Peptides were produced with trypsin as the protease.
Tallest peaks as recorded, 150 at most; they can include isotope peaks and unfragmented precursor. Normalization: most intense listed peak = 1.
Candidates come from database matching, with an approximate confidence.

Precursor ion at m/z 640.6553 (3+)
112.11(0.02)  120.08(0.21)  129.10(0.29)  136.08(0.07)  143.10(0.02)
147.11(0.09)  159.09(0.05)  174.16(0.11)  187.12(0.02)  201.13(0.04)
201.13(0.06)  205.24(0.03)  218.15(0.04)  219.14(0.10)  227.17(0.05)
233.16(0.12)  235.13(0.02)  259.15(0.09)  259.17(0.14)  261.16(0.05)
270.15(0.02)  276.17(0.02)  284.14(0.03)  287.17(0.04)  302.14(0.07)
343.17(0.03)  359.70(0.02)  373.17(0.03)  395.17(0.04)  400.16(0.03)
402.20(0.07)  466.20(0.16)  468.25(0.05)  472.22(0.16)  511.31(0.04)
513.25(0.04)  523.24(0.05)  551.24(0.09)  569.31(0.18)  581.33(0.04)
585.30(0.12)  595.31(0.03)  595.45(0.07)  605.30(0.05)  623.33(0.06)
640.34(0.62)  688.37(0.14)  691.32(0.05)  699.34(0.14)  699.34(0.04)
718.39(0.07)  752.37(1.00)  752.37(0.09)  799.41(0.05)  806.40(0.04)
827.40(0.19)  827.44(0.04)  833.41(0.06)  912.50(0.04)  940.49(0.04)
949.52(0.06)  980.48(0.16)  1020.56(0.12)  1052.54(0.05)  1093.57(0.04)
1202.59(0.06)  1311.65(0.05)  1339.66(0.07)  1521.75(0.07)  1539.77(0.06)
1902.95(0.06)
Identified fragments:
y1 147.11
y2 218.15
y4 468.25
y5 581.33
y6 718.39
y6²⁺ 359.70
y7 833.41
y8 980.48
y9 1093.57
b3 343.17
b4 472.22
b5 585.30
b6 699.34
b7 827.40
b8 940.49
b10 1202.59
b11 1339.66
b13 1539.77
y1-H2O 129.10
b5-H2O²⁺ 284.14
b13-H2O 1521.75
a7 799.41
a8 912.50
a11 1311.65
int FDH 400.16
Imm-F 120.08
Imm-Y 136.08
Best hit: RADEINQIFDHISYAK - 0.90
Theoretical neutral mass: 1918.9537 Da; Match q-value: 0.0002; Precursor neutral mass: 1918.944 Da; Order taken from the database: R1-D3